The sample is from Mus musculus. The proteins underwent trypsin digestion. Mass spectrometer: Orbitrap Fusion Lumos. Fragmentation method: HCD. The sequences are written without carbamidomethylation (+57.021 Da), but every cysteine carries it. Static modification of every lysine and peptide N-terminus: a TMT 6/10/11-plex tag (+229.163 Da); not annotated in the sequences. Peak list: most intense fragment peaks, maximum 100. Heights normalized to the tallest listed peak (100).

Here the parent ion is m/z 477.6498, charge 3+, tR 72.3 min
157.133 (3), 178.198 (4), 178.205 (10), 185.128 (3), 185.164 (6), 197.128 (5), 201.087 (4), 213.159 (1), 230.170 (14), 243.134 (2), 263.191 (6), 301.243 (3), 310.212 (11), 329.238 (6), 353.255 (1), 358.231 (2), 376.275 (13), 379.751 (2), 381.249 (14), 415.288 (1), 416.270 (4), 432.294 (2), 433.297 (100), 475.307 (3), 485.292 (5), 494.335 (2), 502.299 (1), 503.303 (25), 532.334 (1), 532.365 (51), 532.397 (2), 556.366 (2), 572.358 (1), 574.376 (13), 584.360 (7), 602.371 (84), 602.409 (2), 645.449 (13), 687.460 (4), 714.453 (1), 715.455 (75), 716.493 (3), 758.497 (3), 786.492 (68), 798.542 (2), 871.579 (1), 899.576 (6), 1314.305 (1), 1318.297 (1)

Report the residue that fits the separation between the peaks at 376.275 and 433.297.
Taking the difference yields 57.022, in agreement with glycine (G), residue mass 57.021.

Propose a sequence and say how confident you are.
VSSVLALVGK
Probability: 99%

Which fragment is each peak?
y1 +K = 376.275, y2 +G = 433.297, y3 +V = 532.365, y4 +L = 645.449, y5 +A = 716.493, y6^2 +L = 415.288, b1 +V = 329.238, b2 +S = 416.270, b3 +S = 503.303, b4 +V = 602.371, b5 +L = 715.455, b6 +A = 786.492, b7 +L = 899.576, b3-18 = 485.292, b4-18 = 584.360, a1 = 301.243, a3 = 475.307, a4 = 574.376, a5 = 687.460, a6 = 758.497, a7 = 871.579, int(LA-28) = 157.133, int(LA) = 185.128, int(VL-28) = 185.164, int(VL) = 213.159, whole tag = 230.170